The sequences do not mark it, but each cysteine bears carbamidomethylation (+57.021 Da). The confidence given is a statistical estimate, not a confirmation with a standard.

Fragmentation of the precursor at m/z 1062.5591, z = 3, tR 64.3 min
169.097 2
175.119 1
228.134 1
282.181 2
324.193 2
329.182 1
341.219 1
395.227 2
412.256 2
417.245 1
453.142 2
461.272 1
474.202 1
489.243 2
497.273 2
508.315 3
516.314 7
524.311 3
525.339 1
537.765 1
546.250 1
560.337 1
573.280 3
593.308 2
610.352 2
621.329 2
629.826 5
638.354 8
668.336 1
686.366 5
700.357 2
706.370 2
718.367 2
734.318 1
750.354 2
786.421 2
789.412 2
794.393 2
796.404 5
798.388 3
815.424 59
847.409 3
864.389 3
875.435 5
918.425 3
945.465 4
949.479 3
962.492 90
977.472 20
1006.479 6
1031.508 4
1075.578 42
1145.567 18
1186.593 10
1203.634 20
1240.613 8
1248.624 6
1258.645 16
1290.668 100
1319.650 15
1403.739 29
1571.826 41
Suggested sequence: QVLALCEYPALLENPAISQIFPSDVIER, 99%
Monoisotopic mass: 3184.6478 Da
Intensity explained: 84%
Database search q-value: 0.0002
Precursor neutral mass: 3184.655 Da
Residues the ladder does not order: Q1-V2, C6-Y8, P9-A10, L12-N14, P15-A16, S23-D24, I26-E27
Marked peaks: 1290.668 y11 | 962.492 y8 | 815.424 y7 | 1075.578 y9 | 1571.826 y14 | 1403.739 y12 | 1203.634 y10 | 977.472 b8 | 1145.567 b10 | 1258.645 b11 | 1186.593 y10-17 | 516.314 y4 | 796.404 b7-18 | 945.465 y8-17 | 508.315 b5-17 | 798.388 y7-17 | 949.479 a8 | 282.181 PAL internal | 718.367 y6 | 395.227 b4-17 | 497.273 PAISQ internal | 412.256 b4 | 700.357 y6-18 | 169.097 PA internal | 786.421 y14^2+ | 610.352 PAISQI internal | 453.142 CEY internal | 324.193 b3-17 | 593.308 y10-18^2+ | 525.339 b5 | 417.245 y3 | 668.336 b6-17 | 341.219 b3 | 175.119 y1 | 474.202 ALCE internal | 228.134 b2 | 329.182 ISQ internal

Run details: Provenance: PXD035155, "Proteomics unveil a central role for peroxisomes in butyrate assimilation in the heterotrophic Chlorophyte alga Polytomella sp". Taxonomy: Polytomella sp. SAG 198.80. Conditions of this sample: strain: SAG 198.80; material: cells; medium: HBP medium with butyrate (1 gC/L); time: exponential growth phase. enzyme=trypsin. Acquisition was done on Q Exactive HF.